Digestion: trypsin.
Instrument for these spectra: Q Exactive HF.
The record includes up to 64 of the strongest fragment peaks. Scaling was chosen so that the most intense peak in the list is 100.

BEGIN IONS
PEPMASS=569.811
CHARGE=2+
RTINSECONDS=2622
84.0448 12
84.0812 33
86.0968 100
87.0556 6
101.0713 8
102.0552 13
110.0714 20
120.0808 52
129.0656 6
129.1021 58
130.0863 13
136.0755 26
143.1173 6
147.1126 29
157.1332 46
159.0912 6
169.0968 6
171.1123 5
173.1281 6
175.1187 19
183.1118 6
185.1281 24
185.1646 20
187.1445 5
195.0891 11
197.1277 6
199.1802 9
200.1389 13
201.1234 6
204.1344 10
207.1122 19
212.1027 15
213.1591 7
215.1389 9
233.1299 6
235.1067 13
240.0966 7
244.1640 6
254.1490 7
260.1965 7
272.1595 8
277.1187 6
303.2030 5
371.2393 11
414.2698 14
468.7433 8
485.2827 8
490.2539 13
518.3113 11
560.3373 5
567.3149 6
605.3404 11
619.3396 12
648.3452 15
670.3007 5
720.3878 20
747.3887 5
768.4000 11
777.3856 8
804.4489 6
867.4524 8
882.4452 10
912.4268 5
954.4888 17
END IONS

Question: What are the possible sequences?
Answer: ALSFTGSTAVGK
Match confidence: high, 99%

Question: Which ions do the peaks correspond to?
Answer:
ion	m/z
y(1)	147.1126
y(2)	204.1344
y(3)	303.2030
y(7)	619.3396
y(8)	720.3878
y(9)	867.4524
y(10)	954.4888
b(2)	185.1281
b(3)	272.1595
y(1)-H2O	129.1021
y(1)-NH3	130.0863
y(10)-H2O²⁺	468.7433
b(3)-H2O	254.1490
a(2)	157.1332
a(3)	244.1640
int AV-CO	143.1173
int AV	171.1123
int LS-CO	173.1281
int LS-H2O	183.1118
int LS	201.1234
int SF-CO	207.1122
int SF	235.1067
imm(K-NH3)	84.0812
imm(L/I)	86.0968
imm(F)	120.0808